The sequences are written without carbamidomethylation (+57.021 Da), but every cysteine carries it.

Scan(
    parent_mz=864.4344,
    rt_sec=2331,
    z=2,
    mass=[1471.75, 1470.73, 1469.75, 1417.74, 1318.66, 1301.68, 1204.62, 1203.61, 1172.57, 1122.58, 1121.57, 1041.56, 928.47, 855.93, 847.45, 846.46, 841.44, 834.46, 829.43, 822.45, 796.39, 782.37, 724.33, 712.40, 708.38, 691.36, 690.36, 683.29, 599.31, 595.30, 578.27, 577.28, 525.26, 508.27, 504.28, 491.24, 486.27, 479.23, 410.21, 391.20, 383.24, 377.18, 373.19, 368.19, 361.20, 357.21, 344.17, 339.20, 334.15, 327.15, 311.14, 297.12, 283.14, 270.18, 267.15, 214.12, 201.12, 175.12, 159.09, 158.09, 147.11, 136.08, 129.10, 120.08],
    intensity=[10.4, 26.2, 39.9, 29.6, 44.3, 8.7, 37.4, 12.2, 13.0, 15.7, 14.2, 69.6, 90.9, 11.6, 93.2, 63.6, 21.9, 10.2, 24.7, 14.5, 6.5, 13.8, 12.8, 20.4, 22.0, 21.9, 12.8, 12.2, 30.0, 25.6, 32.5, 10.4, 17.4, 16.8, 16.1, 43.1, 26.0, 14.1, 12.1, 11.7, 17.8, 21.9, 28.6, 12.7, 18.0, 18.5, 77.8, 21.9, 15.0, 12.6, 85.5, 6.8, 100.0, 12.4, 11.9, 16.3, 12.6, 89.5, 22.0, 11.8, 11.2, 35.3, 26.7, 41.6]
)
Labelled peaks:
147.11  y1 +K
383.24  y3 +HV
599.31  y5 +SE
712.40  y6 +L
841.44  y7 +E
928.47  y8 +S
1041.56  y9 +L
1204.62  y10 +Y
1318.66  y11 +N
1417.74  y12 +V
311.14  b2 +FY
410.21  b3 +V
129.10  y1-H2O
782.37  b13-H2O^2+
283.14  a2
855.93  p-NH3^2+
377.18  internal YVN
391.20  internal NYL
120.08  imm(F)
136.08  imm(Y)
Top candidate: FYVNYLSELSEHVK, 99%
Chemical formula: C81H118N18O24
Mass error: -1.4 ppm
Backbone bonds with an ion: 10 of 13
Source protein: Rho GTPase-activating protein 1 (ARHGAP1, Q07960)
Neutral mass: 1726.854 Da
Residues whose order the peaks leave open: F1-Y2, S10-E11, H12-V13

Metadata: Species sampled: Homo sapiens. Conditions of this sample: run type: fraction series; strain: Hep3B; material: cells; health: hepatocellular carcinoma; method: Q Exactive, data-dependent LC-MS/MS; fraction: fraction 13. Fragmentation was done with HCD.